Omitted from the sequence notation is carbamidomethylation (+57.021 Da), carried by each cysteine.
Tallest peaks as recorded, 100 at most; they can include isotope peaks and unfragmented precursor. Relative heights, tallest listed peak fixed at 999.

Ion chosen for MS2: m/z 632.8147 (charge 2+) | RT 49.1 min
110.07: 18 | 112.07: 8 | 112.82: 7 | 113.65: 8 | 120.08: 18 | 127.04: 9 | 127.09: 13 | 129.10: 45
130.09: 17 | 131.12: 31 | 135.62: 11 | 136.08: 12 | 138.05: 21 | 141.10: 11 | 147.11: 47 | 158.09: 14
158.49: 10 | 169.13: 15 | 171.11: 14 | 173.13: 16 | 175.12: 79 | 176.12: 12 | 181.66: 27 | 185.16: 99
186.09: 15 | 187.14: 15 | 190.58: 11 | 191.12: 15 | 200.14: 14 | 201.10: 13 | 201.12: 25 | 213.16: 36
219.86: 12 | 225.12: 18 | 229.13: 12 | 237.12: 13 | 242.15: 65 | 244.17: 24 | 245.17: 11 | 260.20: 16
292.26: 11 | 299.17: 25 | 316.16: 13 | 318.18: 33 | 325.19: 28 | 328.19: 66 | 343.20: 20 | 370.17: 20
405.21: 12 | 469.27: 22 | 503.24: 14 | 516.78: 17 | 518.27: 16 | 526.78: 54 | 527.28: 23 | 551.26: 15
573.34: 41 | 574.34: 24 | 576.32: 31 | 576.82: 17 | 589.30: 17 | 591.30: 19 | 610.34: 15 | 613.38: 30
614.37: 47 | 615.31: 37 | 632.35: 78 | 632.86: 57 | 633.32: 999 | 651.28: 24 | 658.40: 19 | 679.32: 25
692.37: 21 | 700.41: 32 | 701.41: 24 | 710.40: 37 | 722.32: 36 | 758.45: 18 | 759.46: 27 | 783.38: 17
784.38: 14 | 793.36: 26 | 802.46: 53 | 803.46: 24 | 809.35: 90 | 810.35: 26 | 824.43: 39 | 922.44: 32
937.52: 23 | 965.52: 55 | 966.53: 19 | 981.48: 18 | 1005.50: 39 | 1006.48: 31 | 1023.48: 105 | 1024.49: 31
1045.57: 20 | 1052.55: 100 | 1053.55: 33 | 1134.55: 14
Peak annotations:
147.11 → y1
318.18 → y3
651.28 → y6
722.32 → y7
809.35 → y8
922.44 → y9
1023.48 → y10
242.15 → b2
343.20 → b3
129.10 → y1-H2O
130.09 → y1-NH3
503.24 → y10-H2O^2+
225.12 → b2-NH3
325.19 → b3-H2O
810.35 → y8 isotope
1024.49 → y10 isotope
Possible sequences:
  IQTISASMDGNK: 0.99
Modifications: none
Chemical formula: C51H89N15O20S
Bonds covered: 7 of 11
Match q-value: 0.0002
From protein: Probable diacyglycerol O-acyltransferase tgs2 (tgs2, P9WKC7)
Location: 324-335
Species: Mycobacterium tuberculosis
Observed mass: 1263.615 Da
Stretches of unproven order: I1-Q2, S7-D9, G10-N11
Probable co-eluting peptide: LVDLNHAQNIK (2+), giving b2 213.16, y2 260.20, b3 328.19, y5 573.34, y6 710.40, y7 824.43, y8 937.52, y9 1052.55

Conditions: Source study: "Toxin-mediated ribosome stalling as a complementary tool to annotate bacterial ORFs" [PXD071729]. Species sampled: Mycobacterium tuberculosis H37Rv. The protein sample was treated with trypsin for digestion. Instrument: Orbitrap Eclipse.